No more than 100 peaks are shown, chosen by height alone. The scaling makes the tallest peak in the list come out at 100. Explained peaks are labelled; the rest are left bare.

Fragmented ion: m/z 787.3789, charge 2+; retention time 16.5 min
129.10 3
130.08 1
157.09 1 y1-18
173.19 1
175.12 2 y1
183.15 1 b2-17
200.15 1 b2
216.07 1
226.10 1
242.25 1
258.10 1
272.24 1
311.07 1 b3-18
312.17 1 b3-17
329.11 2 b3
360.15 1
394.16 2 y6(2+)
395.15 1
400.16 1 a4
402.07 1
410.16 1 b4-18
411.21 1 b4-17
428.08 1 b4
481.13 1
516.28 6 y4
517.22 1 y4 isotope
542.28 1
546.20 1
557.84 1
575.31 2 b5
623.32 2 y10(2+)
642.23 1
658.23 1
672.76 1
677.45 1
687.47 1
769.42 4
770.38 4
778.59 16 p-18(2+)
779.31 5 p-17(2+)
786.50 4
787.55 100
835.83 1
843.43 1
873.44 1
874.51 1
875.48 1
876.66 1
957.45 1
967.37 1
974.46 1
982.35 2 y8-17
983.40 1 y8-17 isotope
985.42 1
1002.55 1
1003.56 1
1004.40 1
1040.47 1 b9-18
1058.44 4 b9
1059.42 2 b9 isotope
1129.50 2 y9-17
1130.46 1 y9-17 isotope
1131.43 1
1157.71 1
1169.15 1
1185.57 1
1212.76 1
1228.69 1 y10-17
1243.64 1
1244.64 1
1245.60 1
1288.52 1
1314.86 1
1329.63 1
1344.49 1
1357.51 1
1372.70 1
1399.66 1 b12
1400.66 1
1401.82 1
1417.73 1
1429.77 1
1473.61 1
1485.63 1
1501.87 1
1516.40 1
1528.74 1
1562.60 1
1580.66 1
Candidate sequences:
- QAEVFPDRDHFGR (0.99)
Elemental formula: C69H100N22O21
Theoretical neutral mass: 1572.7433 Da
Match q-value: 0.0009
Stretches of unproven order: Q1-A2, P6-D7, R8-D9, H10-G12

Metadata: The sample was taken from Xenopus laevis. The sample: material: egg extract; extract: biotinylated H3.3 N-terminal tail peptide pull-down, streptavidin beads. Enzymatic digestion was performed using trypsin. How were the spectra acquired? On Orbitrap Fusion, using HCD. The fragment scans are low resolution (about ±0.5 m/z).